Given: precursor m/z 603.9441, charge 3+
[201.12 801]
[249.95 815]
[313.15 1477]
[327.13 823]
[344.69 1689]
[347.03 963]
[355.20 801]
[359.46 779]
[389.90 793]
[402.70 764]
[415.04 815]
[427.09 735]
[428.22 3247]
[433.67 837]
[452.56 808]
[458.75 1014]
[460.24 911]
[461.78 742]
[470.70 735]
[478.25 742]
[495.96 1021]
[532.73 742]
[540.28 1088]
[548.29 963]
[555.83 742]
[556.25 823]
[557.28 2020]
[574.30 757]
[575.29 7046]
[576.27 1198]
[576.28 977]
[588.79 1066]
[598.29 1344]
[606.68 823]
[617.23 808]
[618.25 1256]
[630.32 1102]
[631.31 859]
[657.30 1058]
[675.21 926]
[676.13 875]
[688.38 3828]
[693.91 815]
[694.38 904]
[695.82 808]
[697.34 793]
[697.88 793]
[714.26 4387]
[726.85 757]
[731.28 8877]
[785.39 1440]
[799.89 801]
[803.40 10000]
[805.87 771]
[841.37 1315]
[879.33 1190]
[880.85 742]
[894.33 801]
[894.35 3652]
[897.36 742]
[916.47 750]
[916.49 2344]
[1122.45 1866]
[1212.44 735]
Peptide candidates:
- KDDEENYLDLFSH(cam)K (0.70)
Precursor neutral mass: 1808.810 Da
Interpreted peaks: 428.22 [y3] | 575.29 [y4] | 688.38 [y5] | 344.69 [y5++] | 803.40 [y6] | 916.49 [y7] | 458.75 [y7++] | 540.28 [y8++] | 841.37 [y13++] | 731.28 [b6] | 894.35 [b7] | 1122.45 [b9] | 557.28 [y4-H2O] | 785.39 [y6-H2O] | 588.79 [y9-NH3++] | 714.26 [b6-NH3]

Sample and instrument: Sample: Homo sapiens. Experimental condition: strain: FreeStyle 293-F; material: cells; treatment: biotinylated GCGR antagonist; dose: 1 µM; time: 10 min. The sample was digested using trypsin.